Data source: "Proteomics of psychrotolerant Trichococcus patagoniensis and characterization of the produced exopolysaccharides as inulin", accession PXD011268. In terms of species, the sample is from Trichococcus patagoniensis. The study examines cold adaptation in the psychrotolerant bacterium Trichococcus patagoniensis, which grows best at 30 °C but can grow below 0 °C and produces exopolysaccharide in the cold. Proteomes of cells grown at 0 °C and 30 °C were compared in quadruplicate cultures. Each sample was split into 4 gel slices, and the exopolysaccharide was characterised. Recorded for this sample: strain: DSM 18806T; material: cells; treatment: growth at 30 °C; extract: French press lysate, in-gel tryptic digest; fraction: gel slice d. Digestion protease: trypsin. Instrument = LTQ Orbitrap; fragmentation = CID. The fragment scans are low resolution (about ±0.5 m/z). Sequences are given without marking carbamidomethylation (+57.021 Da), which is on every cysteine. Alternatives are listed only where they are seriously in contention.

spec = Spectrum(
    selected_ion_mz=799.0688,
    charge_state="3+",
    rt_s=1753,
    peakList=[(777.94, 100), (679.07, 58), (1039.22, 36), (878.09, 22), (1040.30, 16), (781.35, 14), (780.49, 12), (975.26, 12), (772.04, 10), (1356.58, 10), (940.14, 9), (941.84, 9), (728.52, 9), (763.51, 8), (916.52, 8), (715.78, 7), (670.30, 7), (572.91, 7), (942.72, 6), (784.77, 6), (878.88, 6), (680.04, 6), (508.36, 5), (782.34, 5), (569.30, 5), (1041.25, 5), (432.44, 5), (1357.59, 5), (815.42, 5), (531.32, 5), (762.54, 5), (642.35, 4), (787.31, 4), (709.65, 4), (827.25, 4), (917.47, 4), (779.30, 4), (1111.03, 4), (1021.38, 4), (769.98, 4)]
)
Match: SYM[Oxidation]DKGELVPDEVTNGIVKER - 99%
Modifications: oxidation on M3
Monoisotopic mass: 2394.1737 Da
Matched intensity: 51%
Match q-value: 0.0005
Taxon: Trichococcus patagoniensis
Observed mass: 2394.185 Da
Order not shown by the fragments: S1-Y2, M3-D4, G6-E7, P10-D11, N15-I17, V18-E20
Peak identities:
  679.07 y12 2+
  1039.22 b9
  878.09 y16 2+
  1040.30 b9 isotope
  1356.58 y12
  940.14 b8
  941.84 y17 2+
  728.52 y13 2+
  916.52 y8
  715.78 y19 3+
  572.91 y10 2+
  784.77 y14 2+
  508.36 y9 2+
  1357.59 y12 isotope
  815.42 y7
  531.32 y4
  827.25 b7
  917.47 y8 isotope
  1111.03 b20 2+
  1021.38 b9-H2O